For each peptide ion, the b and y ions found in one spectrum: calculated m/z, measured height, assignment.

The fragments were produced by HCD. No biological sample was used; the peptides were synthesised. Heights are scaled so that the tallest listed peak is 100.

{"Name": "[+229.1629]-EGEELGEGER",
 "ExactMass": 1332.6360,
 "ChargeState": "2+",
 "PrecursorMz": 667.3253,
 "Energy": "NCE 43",
 "peak_mz": [175.119, 304.162, 359.213, 361.183, 416.234, 490.226, 545.277, 547.247, 660.331, 674.319, 787.404, 789.374, 844.425, 918.416, 973.468, 975.438, 1030.489],
 "y": [100, 5, 33, 74, 11, 5, 46, 16, 37, 84, 25, 19, 32, 4, 15, 32, 9],
 "assignment": ["y1", "y2", "b1", "y3", "b2", "y4", "b3", "y5", "y6", "b4", "b5", "y7", "b6", "y8", "b7", "y9", "b8"]}

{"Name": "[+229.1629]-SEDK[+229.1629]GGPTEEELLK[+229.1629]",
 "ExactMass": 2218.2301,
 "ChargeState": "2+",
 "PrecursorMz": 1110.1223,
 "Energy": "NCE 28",
 "peak_mz": [376.276, 561.272, 829.990, 1032.573],
 "y": [67, 67, 100, 33],
 "assignment": ["y1", "b3", "y11^2", "b6"]}

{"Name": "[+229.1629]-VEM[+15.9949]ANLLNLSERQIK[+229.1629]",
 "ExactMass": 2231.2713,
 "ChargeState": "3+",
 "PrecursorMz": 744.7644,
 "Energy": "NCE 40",
 "peak_mz": [329.239, 376.276, 387.263, 451.785, 458.281, 489.360, 495.301, 551.843, 605.317, 608.864, 617.418, 665.406, 676.354, 721.948, 773.519, 778.970, 790.397, 814.488, 902.562, 903.481, 989.594, 1016.565, 1102.678, 1130.608, 1216.721, 1329.805, 1442.889, 1556.932, 1627.969, 1857.010],
 "y": [83, 100, 37, 7, 73, 42, 7, 10, 13, 11, 46, 11, 8, 7, 12, 16, 27, 45, 6, 17, 22, 4, 12, 4, 33, 23, 8, 12, 5, 12],
 "assignment": ["b1", "y1", "y4^2", "y5^2", "b2", "y2", "y6^2", "y7^2", "b3", "y8^2", "y3", "y9^2", "b4", "y10^2", "y4", "y11^2", "b5", "y12^2", "y5", "b6", "y6", "b7", "y7", "b8", "y8", "y9", "y10", "y11", "y12", "b14"]}

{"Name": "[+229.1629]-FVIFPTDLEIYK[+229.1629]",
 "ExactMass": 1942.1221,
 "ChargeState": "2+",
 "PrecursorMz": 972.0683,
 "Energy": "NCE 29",
 "peak_mz": [376.276, 377.239, 476.307, 539.339, 589.391, 604.342, 652.423, 736.460, 894.550, 934.560, 1049.587, 1207.677, 1291.714, 1354.746, 1404.798, 1467.830, 1566.898, 1567.861],
 "y": [21, 29, 54, 24, 76, 3, 12, 92, 34, 3, 20, 100, 12, 53, 12, 34, 17, 14],
 "assignment": ["y1", "b1", "b2", "y2", "b3", "y8^2", "y3", "b4", "y5", "b6", "b7", "y8", "b9", "y9", "b10", "y10", "y11", "b11"]}

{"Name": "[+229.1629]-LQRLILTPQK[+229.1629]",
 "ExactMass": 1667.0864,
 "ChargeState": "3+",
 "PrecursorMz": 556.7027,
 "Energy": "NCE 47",
 "peak_mz": [301.197, 314.211, 343.254, 370.753, 376.276, 427.295, 471.313, 483.837, 504.334, 534.361, 601.387, 627.414, 663.427, 702.435, 740.498, 815.519, 853.582, 928.603, 966.666],
 "y": [11, 72, 49, 16, 84, 21, 36, 11, 56, 4, 100, 12, 5, 21, 8, 6, 13, 4, 5],
 "assignment": ["y3^2", "b3^2", "b1", "b4^2", "y1", "b5^2", "b2", "b6^2", "y2", "b7^2", "y3", "b3", "y9^2", "y4", "b4", "y5", "b5", "y6", "b6"]}